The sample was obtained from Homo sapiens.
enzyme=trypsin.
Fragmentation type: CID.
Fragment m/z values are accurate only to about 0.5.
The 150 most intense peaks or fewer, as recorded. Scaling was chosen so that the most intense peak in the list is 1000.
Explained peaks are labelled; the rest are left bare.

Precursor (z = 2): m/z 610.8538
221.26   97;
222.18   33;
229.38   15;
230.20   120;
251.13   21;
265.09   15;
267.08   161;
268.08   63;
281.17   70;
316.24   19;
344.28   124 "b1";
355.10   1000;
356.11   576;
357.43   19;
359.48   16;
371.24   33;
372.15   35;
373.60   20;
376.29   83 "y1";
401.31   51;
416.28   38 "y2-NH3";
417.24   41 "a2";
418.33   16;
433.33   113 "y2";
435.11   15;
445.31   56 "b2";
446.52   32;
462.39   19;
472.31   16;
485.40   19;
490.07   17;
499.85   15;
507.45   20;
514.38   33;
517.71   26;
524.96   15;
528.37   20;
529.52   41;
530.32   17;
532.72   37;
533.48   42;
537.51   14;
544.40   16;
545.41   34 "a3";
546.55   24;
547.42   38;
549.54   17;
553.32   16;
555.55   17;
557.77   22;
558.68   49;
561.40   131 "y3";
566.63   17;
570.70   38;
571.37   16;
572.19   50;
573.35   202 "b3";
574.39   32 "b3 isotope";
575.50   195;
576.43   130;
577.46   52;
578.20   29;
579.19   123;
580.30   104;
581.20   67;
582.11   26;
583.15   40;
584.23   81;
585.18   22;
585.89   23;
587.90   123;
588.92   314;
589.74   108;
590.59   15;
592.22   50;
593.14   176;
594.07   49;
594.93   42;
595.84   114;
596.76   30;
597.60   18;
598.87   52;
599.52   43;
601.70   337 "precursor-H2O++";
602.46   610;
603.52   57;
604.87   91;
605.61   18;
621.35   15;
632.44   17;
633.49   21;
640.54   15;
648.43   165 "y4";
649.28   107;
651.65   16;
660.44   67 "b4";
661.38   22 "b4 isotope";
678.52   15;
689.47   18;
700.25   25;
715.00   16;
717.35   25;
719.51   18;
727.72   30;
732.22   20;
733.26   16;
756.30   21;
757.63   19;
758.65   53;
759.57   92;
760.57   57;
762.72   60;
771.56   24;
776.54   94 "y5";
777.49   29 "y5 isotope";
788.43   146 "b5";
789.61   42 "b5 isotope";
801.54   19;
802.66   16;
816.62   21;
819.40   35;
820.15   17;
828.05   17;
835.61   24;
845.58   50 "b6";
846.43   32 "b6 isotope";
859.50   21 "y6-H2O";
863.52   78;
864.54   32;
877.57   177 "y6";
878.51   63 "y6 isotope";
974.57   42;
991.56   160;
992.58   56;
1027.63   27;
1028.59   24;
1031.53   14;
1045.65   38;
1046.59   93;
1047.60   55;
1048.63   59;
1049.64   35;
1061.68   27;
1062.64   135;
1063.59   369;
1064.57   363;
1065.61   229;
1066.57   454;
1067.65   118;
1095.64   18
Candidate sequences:
- [+229.1629]-NTQSQGK[+229.1629]	high
Mods: a TMT 6/10/11-plex tag on the N-terminus and a TMT 6/10/11-plex tag on K7 | Chemical formula: C45[13C]8H91N13[15N]2O17 | Theoretical neutral mass: 1219.6926 Da | Explained intensity: 19% | Bond coverage: 6 of 6 | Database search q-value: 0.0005 | Protein: A-kinase anchor protein 13 (AKAP13, Q12802) | Protein positions: 1071-1077 | Taxon: Homo sapiens | Precursor neutral mass: 1219.693 Da